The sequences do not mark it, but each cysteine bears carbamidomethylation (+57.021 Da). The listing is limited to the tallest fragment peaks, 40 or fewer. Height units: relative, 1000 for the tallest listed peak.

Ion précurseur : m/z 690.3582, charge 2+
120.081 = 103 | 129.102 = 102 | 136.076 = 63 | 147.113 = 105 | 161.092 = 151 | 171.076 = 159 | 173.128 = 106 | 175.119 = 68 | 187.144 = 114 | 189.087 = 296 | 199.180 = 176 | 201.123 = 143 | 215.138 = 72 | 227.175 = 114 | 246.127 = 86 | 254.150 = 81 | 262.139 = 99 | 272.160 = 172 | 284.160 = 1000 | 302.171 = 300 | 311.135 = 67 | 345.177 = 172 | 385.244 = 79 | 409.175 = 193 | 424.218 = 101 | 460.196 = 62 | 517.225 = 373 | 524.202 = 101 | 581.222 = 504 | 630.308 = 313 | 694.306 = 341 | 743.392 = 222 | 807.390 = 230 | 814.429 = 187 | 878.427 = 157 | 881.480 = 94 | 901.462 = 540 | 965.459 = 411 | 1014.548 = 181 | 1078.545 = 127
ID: TSLLSALLGDM[Oxidation]DK
Assignment confidence: 99%
Modifications: oxidation on M11; Elemental formula: C58H102N14O22S; Calculated mass: 1378.7014 Da; Precursor error: +0.3 ppm; Bond coverage: 11 of 12; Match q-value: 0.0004; Residues the ladder does not order: T1-S2
Identified fragments: 129.102 y1-H2O, 147.113 y1, 161.092 a2, 171.076 b2-H2O, 173.128 int SL-CO, 189.087 b2, 199.180 int LL-CO, 201.123 int SL, 227.175 int LL, 254.150 int LSA-H2O, 262.139 y2, 272.160 int LSA, 284.160 b3-H2O, 302.171 b3, 345.177 y3-CH4SO, 385.244 int LLSA, 409.175 y3, 517.225 y5-CH4SO, 524.202 y4, 581.222 y5, 630.308 y6-CH4SO, 694.306 y6, 743.392 y7-CH4SO, 807.390 y7, 814.429 y8-CH4SO, 878.427 y8, 901.462 y9-CH4SO, 965.459 y9, 1014.548 y10-CH4SO, 1078.545 y10

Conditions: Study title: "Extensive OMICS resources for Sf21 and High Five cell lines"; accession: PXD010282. Species listed for the study: Spodoptera frugiperda and Trichoplusia ni. Experimental condition: strain: Sf21; material: cells; extract: tryptic peptides, high pH reversed-phase prefractionated; method: MaxQuant Andromeda peak list, HCD FTMS. The enzyme used for digestion was trypsin. Fragment m/z values are singly charged equivalents where a charge could be assigned, and as recorded otherwise.